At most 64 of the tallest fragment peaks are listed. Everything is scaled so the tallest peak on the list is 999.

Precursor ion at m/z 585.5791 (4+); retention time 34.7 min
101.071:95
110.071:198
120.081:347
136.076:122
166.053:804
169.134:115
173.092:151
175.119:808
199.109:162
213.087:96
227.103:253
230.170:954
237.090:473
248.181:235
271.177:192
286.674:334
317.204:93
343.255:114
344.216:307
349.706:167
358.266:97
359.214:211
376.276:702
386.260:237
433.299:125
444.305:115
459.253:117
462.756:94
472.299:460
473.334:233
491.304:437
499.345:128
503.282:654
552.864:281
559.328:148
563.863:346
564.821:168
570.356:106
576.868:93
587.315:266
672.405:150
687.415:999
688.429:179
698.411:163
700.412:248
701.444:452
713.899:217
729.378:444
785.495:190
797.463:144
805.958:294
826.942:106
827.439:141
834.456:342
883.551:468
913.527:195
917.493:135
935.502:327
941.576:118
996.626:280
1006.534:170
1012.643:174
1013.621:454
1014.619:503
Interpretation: (+229.16)-SWPEPDQK(+229.16)PEPVDK(+229.16), confident
PTMs: a TMT 6/10/11-plex tag on the N-terminus, a TMT 6/10/11-plex tag on K8 and a TMT 6/10/11-plex tag on K14
Elemental formula: C98[13C]12H170N21[15N]3O31
Monoisotopic mass: 2338.2777 Da
Precursor mass error: +4.1 ppm
Share of listed intensity explained: 33%
Cleavages seen: 7 of 13
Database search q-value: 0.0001
Source protein: Ubiquitin-like 7 (Ubl7, A0A8I5ZWS3)
Protein positions: 116-129
Protein's organism: Rattus norvegicus
Order not fixed by the main ion series: P3-E4, P5-K8, P9-E10, P11-V12
Fragment annotation: y1 = 376.28, y2 = 491.30, y4 = 687.42, y4 2+ = 344.22, y6 = 913.53, y10 2+ = 805.96, b1 = 317.20, b2 = 503.28, b4 = 729.38, b8 2+ = 713.90, b10 2+ = 826.94, y1-H2O = 358.27, y10-NH3 2+ = 797.46, immonium Q = 101.07, cleaved tag = 230.17, b10 2+ isotope = 827.44

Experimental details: Origin (species): Rattus norvegicus. Sample details: material: adenohypophysis; multiplexed conditions: negative control and GnRH (gonadorelin) treated. Peptides were generated by digestion with trypsin. Acquisition details: instrument Q Exactive HF, fragmentation HCD.